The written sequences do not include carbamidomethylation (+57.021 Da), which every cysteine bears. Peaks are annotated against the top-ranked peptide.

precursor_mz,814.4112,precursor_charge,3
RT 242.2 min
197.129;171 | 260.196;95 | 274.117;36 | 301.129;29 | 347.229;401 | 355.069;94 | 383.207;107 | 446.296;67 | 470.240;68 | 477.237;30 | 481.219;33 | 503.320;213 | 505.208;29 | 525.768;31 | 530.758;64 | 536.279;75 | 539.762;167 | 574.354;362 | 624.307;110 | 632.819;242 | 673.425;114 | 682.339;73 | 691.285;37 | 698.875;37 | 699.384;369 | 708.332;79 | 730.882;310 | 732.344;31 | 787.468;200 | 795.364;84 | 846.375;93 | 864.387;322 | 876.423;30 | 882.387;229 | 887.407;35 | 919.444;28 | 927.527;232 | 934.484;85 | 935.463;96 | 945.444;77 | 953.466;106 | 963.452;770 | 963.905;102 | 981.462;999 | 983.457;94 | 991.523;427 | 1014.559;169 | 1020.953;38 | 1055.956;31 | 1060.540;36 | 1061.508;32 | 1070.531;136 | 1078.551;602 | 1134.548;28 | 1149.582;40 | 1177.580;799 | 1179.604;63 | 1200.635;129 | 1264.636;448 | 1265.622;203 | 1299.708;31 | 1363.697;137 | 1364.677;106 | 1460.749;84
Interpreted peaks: internal-VP at 197.129; y2 at 260.196; internal-WS at 274.117; y3 at 347.229; internal-PVW at 383.207; y4 at 446.296; internal-PVWS at 470.240; y5 at 503.320; b11-H2O++ at 530.758; b5 at 536.279; b11++ at 539.762; y6 at 574.354; y12-NH3++ at 624.307; y12++ at 632.819; y7 at 673.425; b13++ at 682.339; b7 at 708.332; y14++ at 730.882; y8 at 787.468; b8 at 795.364; b9-H2O at 864.387; b9 at 882.387; y10-CH4SO at 927.527; y19++ at 953.466; b10-H2O at 963.452; b10 at 981.462; y10 at 991.523; y11-CH4SO at 1014.559; y11-H2O at 1060.540; y11 at 1078.551; a12 at 1149.582; b12 at 1177.580; y12-CH4SO at 1200.635; y12 at 1264.636; y13-CH4SO at 1299.708; y13 at 1363.697; y14 at 1460.749
Likeliest peptide: VLGEHGDSSVPVWSGM[+15.9949]NVAGVSLK, secure, 99%
Modified residues: oxidation on M16 | Formula: C106H169N29O35S | Theoretical neutral mass: 2440.2057 Da | Matched intensity: 81% | Bond coverage: 16 of 23 | Protein match: L-lactate dehydrogenase A chain (LDHA, P00338) | Residues: 189-212 | Organism: Homo sapiens | Precursor neutral mass: 2440.212 Da

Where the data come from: organism=Homo sapiens. Sample details: material: cell lysate tryptic digest; method: 1D RP UHPLC-MS/MS, 600 min gradient. The experiment used HCD for fragmentation.